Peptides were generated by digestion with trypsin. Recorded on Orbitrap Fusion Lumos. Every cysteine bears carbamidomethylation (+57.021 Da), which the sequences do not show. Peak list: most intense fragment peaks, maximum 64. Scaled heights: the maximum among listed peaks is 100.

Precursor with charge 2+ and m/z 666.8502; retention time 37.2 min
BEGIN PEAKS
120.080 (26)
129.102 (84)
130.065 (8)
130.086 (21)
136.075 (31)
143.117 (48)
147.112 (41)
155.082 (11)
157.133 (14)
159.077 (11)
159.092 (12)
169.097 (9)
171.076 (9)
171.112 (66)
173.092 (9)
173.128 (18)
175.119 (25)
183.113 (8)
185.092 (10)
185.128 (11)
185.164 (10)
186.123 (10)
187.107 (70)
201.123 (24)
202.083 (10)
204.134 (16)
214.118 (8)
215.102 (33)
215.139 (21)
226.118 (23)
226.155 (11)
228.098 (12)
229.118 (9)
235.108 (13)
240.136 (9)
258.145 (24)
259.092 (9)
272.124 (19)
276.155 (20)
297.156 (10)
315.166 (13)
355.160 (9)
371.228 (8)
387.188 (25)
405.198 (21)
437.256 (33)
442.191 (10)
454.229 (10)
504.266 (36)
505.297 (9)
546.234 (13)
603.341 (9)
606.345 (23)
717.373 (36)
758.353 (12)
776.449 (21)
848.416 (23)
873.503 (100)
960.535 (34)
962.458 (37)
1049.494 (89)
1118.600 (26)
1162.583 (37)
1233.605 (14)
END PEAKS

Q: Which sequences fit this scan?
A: VALSNMNVVEEK [90%]

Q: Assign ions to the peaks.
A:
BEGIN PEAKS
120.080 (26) ?
129.102 (84) y1-H2O+
130.065 (8) ?
130.086 (21) y1-NH3+
136.075 (31) ?
143.117 (48) a2+
147.112 (41) y1+
155.082 (11) ?
157.133 (14) ?
159.077 (11) ?
159.092 (12) ?
169.097 (9) ?
171.076 (9) ?
171.112 (66) b2+
173.092 (9) ?
173.128 (18) ?
175.119 (25) ?
183.113 (8) ?
185.092 (10) ?
185.128 (11) ?
185.164 (10) ?
186.123 (10) ?
187.107 (70) ?
201.123 (24) ?
202.083 (10) ?
204.134 (16) ?
214.118 (8) ?
215.102 (33) ?
215.139 (21) ?
226.118 (23) ?
226.155 (11) ?
228.098 (12) ?
229.118 (9) ?
235.108 (13) ?
240.136 (9) ?
258.145 (24) y2-H2O+
259.092 (9) ?
272.124 (19) ?
276.155 (20) y2+
297.156 (10) internal LSN-H2O
315.166 (13) internal LSN
355.160 (9) ?
371.228 (8) b4+
387.188 (25) y3-H2O+
405.198 (21) y3+
437.256 (33) ?
442.191 (10) ?
454.229 (10) ?
504.266 (36) y4+
505.297 (9) ?
546.234 (13) ?
603.341 (9) ?
606.345 (23) ?
717.373 (36) y6+
758.353 (12) ?
776.449 (21) ?
848.416 (23) y7+
873.503 (100) ?
960.535 (34) ?
962.458 (37) y8+
1049.494 (89) y9+
1118.600 (26) ?
1162.583 (37) y10+
1233.605 (14) y11+
END PEAKS

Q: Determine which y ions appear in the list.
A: y1, y2, y3, y4, y6, y7, y8, y9, y10 and y11.

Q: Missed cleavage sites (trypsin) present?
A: Missed sites: 0.

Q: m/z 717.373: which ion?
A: m/z: 717.373 | Ion: y6+ | Description: the last 6 residues (NVVEEK), charge 1+